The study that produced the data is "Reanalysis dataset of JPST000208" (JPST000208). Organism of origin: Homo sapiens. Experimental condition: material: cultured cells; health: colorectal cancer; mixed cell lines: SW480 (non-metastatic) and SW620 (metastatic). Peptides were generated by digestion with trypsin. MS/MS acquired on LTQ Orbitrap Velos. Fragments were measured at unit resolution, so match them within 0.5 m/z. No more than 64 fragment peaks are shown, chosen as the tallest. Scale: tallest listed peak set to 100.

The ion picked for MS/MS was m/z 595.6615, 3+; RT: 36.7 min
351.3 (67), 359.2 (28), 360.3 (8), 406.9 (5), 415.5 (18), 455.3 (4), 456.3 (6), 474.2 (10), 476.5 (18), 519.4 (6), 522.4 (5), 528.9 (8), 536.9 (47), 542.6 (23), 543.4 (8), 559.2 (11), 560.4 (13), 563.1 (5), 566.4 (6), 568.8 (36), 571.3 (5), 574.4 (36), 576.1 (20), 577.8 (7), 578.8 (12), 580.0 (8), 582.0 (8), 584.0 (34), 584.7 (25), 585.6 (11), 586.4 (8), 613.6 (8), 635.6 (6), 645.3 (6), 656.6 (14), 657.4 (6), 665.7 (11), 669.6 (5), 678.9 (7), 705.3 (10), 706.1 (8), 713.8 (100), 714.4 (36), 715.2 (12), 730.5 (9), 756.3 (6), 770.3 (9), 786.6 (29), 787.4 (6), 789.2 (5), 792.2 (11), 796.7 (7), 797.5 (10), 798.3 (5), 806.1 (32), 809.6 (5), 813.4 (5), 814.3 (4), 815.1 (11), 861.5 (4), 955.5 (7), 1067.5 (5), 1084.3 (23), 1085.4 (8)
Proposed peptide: GRLKEELEEARDIAR [0.99]
Modified residues: none | Formula: C74H129N25O26 | Calculated monoisotopic mass: 1783.9541 Da | Error: +4.8 ppm | Intensity explained: 48% | Bonds covered: 10 of 14 | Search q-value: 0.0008 | Protein: Eukaryotic translation initiation factor 4 gamma 1 (EIF4G1, Q04637) | Position in protein: 878-892 | Taxon: Homo sapiens | Residues the ladder does not order: G1-R2, L3-K4, L7-E8
Assignments:
359.2 y(3)
474.2 y(4)
351.3 y(6)^2
415.5 y(7)^2
536.9 y(9)^2
665.7 y(11)^2
786.6 y(13)^2
455.3 b(4)
955.5 b(8)
542.6 b(9)^2
578.8 b(10)^2
656.6 b(11)^2
713.8 b(12)^2
476.5 b(12)^3
770.3 b(13)^2
806.1 b(14)^2
456.3 y(4)-H2O
566.4 b(5)-H2O
360.3 y(3) M+1